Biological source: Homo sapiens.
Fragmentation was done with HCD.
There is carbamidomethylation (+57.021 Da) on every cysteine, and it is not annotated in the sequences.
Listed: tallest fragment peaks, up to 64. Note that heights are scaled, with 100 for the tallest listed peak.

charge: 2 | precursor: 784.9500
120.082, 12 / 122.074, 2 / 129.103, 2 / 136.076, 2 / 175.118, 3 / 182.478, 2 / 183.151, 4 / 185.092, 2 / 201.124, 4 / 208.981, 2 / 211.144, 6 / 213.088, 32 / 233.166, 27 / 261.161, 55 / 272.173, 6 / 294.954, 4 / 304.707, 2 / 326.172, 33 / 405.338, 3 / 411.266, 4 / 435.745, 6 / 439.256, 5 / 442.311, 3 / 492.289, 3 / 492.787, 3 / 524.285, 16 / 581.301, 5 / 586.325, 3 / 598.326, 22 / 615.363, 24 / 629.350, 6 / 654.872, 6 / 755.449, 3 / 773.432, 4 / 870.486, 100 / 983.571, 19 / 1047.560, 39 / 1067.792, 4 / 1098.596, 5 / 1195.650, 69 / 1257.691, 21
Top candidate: LFLPDLPSAPFVPR (prob. 99%)
Modifications: none | Theoretical neutral mass: 1567.8762 Da | Cleavages seen: 9 of 13 | Protein: Aspartate beta-hydroxylase domain-containing protein 1 (ASPHD1, Q5U4P2) | Observed mass: 1567.885 Da | Residues whose order the peaks leave open: L1-F2, S8-A9, P10-V12
Interpreted peaks: Imm-F = 120.082, y1 = 175.118, int. LP-CO = 183.151, int. PS = 185.092, int. LP = 211.144, int. PD = 213.088, a2 = 233.166, b2 = 261.161, y2 = 272.173, int. LPD = 326.172, y8^2+ = 435.745, int. LPDL = 439.256, y9^2+ = 492.289, y9^2+ isotope = 492.787, b5 = 586.325, y11^2+ = 598.326, y5 = 615.363, y12^2+ = 654.872, y7 = 773.432, y8 = 870.486, y9 = 983.571, y10 = 1098.596, y11 = 1195.650